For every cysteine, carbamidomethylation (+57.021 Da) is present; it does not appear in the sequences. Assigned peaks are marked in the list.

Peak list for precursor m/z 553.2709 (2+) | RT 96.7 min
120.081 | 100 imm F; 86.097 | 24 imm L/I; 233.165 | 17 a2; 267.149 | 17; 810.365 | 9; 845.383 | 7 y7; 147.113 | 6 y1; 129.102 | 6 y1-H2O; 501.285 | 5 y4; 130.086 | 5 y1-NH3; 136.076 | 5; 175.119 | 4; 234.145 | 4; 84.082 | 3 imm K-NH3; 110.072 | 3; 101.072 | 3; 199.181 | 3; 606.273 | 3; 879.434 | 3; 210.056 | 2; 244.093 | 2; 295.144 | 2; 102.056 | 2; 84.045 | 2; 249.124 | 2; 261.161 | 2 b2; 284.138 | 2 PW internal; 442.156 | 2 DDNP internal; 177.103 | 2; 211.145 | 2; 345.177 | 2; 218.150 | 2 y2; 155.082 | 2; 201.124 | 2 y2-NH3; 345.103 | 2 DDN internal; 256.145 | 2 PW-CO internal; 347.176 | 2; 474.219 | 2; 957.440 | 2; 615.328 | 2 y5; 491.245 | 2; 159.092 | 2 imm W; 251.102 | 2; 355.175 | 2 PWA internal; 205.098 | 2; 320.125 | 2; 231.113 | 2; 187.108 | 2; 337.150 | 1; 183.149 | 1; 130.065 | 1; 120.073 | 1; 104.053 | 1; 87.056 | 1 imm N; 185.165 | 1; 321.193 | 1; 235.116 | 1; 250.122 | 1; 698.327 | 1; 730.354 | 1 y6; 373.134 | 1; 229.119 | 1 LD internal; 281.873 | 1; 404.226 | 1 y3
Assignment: FLDDNPWAK
Probability: 99%
Modified residues: none
Formula: C52H72N12O15
Mass error: +2.9 ppm
Matched intensity: 66%
Order not shown by the fragments: F1-L2
Probably co-isolated: FFGFDQESK (2+, m/z 552.76): y2 234.145, b2 295.144, y4 491.245, y5 606.273, y7 810.365, y8 957.440

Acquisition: Species listed for the study: Caenorhabditis elegans and Homo sapiens. Peptides were generated by digestion with trypsin. Peptides were fragmented with HCD and the spectra were recorded on Q Exactive HF.